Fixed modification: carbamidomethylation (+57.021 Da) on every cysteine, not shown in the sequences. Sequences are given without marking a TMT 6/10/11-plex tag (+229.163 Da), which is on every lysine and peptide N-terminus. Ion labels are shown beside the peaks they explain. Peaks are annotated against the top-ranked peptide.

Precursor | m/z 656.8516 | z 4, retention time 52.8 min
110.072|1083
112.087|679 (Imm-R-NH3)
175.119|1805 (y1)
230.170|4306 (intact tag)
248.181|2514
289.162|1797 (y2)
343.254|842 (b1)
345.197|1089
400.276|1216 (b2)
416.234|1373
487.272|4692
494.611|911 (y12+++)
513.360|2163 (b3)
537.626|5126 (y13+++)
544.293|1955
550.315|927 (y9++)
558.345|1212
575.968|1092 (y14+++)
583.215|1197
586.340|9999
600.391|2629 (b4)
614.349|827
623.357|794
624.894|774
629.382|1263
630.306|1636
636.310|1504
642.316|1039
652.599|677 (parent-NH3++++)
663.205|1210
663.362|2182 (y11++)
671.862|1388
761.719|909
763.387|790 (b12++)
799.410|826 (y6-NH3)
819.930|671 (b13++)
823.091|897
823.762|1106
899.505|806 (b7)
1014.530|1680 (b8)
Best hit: LGLSPSDDERPELVALREENR
Match confidence: firm
PTMs: only the fixed ones
Elemental formula: C108[13C]4H187N32[15N]O39
Intensity explained: 45%
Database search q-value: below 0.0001
Source protein: DUF2854 domain-containing protein (Synpcc7942_1497, Q31N42)
Protein positions: 105-125
Order not shown by the fragments: P5-D7, P11-E12, V14-E19

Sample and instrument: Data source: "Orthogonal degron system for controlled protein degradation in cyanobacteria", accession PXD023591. This one is from Synechococcus elongatus PCC 7942 = FACHB-805. Experimental condition: strain: PCC 7942; method: TMT labelling, nanoLC-MS/MS Q Exactive HF-X, HCD DDA; mixed conditions: uninduced, 2 h induced, 4 h induced degron system (3 replicates each). Protein cleavage by trypsin.